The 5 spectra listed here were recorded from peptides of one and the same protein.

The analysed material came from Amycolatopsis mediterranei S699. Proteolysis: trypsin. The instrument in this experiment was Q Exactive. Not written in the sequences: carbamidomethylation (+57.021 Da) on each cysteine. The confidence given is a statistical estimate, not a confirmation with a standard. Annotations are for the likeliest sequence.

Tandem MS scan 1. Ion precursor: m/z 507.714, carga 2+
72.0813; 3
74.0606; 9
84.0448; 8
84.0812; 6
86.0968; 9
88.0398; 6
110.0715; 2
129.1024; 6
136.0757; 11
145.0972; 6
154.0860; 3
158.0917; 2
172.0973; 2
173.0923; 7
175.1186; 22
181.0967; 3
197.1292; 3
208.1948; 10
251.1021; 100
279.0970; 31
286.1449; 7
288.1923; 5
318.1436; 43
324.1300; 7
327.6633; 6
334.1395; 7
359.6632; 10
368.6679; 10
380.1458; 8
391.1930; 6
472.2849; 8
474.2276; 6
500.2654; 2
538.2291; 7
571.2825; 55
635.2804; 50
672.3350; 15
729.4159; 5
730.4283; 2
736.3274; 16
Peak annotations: 74.0606 T immonium | 84.0448 E-18 immonium | 88.0398 a1 | 136.0757 Y immonium | 158.0917 y1-17 | 175.1186 y1 | 251.1021 a2 | 279.0970 b2 | 286.1449 y5-64^2+ | 318.1436 y5^2+ | 359.6632 y6-18^2+ | 368.6679 y6^2+ | 380.1458 b3 | 391.1930 y3 | 474.2276 y4-64 | 538.2291 y4 | 571.2825 y5-64 | 635.2804 y5 | 736.3274 y6
Candidates, best first:
* DYTPM(ox)SER (confidence 0.99)

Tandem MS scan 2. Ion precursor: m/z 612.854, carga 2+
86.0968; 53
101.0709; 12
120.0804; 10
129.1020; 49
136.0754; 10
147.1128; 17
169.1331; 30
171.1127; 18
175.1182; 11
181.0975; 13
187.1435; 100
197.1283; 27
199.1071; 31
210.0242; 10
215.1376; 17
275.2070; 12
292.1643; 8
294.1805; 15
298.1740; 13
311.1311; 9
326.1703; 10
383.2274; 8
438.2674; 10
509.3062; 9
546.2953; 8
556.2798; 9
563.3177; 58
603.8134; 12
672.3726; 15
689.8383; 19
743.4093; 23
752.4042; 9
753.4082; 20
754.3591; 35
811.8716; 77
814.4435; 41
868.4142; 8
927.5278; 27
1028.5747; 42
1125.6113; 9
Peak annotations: 86.0968 L/I immonium | 129.1020 y1-18 | 136.0754 Y immonium | 147.1128 y1 | 169.1331 a2 | 171.1127 PT-28 internal | 181.0975 PT-18 internal | 187.1435 TL-28 internal | 197.1283 b2 | 199.1071 PT internal | 215.1376 TL internal | 275.2070 y2 | 292.1643 YK internal | 298.1740 b3 | 383.2274 PTLA internal | 438.2674 y3 | 509.3062 y4 | 563.3177 y10^2+ | 672.3726 y5 | 743.4093 y6 | 814.4435 y7 | 927.5278 y8 | 1028.5747 y9
Candidates, best first:
* VPTLAAYAYKK (confidence 0.99)

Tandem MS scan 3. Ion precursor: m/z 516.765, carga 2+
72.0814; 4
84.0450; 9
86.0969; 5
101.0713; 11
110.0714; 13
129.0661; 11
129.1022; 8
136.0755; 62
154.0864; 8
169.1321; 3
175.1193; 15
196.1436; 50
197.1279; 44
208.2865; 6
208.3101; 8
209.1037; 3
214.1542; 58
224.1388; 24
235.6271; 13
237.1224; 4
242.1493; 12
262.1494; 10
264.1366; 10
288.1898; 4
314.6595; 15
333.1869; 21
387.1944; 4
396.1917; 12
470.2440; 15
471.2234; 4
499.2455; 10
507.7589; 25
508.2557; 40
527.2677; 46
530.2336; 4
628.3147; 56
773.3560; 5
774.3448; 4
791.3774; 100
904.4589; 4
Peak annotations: 84.0450 Q-17 immonium | 86.0969 L/I immonium | 101.0713 a1 | 110.0714 H immonium | 136.0755 Y immonium | 175.1193 y1 | 209.1037 HA internal | 214.1542 a2 | 224.1388 b2-18 | 235.6271 y4^2+ | 242.1493 b2 | 262.1494 y2 | 264.1366 y5^2+ | 314.6595 y6^2+ | 333.1869 y3 | 396.1917 y7^2+ | 470.2440 y4 | 507.7589 precursor-18^2+ | 508.2557 precursor-17^2+ | 527.2677 y5 | 628.3147 y6 | 774.3448 y7-17 | 791.3774 y7 | 904.4589 y8
Candidates, best first:
* QIYTGHASR (confidence 0.99)

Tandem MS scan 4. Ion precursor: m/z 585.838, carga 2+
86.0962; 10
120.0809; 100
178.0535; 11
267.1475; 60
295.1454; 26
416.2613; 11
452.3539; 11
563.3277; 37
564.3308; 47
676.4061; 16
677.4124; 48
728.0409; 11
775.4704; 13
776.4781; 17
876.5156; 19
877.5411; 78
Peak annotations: 86.0962 L/I immonium | 120.0809 F immonium | 267.1475 a2 | 295.1454 b2 | 416.2613 y4 | 563.3277 y5 | 676.4061 y6 | 775.4704 y7 | 876.5156 y8
Candidates, best first:
* FFTVLFALGR (confidence 0.99)

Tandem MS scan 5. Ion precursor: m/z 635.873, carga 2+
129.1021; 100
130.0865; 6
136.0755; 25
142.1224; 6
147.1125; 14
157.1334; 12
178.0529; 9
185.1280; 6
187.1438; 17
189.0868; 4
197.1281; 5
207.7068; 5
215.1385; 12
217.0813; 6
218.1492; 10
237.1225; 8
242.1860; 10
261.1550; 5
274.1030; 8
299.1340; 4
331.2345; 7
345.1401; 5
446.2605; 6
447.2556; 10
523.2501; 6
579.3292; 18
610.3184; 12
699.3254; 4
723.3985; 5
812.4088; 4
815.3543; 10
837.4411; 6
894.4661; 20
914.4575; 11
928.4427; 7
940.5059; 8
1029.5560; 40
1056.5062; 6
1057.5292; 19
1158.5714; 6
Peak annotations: 129.1021 y1-18 | 130.0865 y1-17 | 147.1125 y1 | 218.1492 y2 | 242.1860 b2 | 331.2345 y3 | 446.2605 y4 | 579.3292 y11^2+ | 940.5059 b9 | 1029.5560 y10
Candidates, best first:
* LKGGDQLLDIAK (confidence 0.99)
Probably co-isolated: ITYGNLYSNVK (2+), giving 215.1385 b2 | 447.2556 y4 | 610.3184 y5 | 723.3985 y6 | 837.4411 y7 | 894.4661 y8 | 1057.5292 y9 | 1158.5714 y10

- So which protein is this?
  Citrate synthase (RAM_43260, A0A9R0P6E0).

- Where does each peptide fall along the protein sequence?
  VPTLAAYAYKK (178-188), LKGGDQLLDIAK (340-351), FFTVLFALGR (389-398), QIYTGHASR (422-430), DYTPMSER (431-438).

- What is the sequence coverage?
  The peptides include 50 of the 438 residues of the protein (11%).